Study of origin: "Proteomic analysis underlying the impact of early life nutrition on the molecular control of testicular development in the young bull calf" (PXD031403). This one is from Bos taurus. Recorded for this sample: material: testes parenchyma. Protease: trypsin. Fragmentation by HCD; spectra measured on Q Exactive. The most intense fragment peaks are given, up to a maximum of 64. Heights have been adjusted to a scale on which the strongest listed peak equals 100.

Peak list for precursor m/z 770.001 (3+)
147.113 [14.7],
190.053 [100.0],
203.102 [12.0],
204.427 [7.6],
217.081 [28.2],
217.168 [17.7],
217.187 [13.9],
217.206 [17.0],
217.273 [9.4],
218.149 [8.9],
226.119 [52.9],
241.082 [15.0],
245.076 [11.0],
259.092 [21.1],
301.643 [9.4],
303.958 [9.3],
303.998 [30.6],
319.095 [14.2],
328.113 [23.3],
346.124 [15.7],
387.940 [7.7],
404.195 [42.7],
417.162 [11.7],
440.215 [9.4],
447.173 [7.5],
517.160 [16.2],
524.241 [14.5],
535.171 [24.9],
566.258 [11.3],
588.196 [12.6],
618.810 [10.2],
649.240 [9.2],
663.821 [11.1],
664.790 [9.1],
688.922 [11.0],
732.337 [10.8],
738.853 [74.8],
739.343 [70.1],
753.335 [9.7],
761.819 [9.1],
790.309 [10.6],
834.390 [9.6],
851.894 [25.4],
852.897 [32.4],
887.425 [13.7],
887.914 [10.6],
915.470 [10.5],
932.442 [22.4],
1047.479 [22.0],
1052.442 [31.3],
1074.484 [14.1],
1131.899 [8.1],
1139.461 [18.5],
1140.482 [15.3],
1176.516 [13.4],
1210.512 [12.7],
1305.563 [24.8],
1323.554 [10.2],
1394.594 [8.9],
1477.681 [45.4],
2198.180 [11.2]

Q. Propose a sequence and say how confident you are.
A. (+42.01)-M(+15.99)ETDAPQPGLASPDSPHDPC(+57.02)K
Confidence in the match: 99%

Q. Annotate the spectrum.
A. 190.053 is b1, 739.343 is y14(2+), 226.119 is PQ internal, 1477.681 is y14, 404.195 is y3, 1052.442 is y9, 217.081 is TD internal, 851.894 is y16(2+), 535.171 is b4, 328.113 is ETD-H2O internal, 1139.461 is y10, 517.160 is b4-H2O, 346.124 is ETD internal, 147.113 is y1, 319.095 is b2, 887.425 is y17(2+), 1210.512 is y11, 588.196 is b5-H2O, 417.162 is ETDA internal, 753.335 is y6
Likely also present: LRMDSESLDEEES, 2+, precursor 770.33. Ions: 732.337 is b6, 932.442 is b8, 1047.479 is b9, 1176.516 is b10, 1305.563 is b11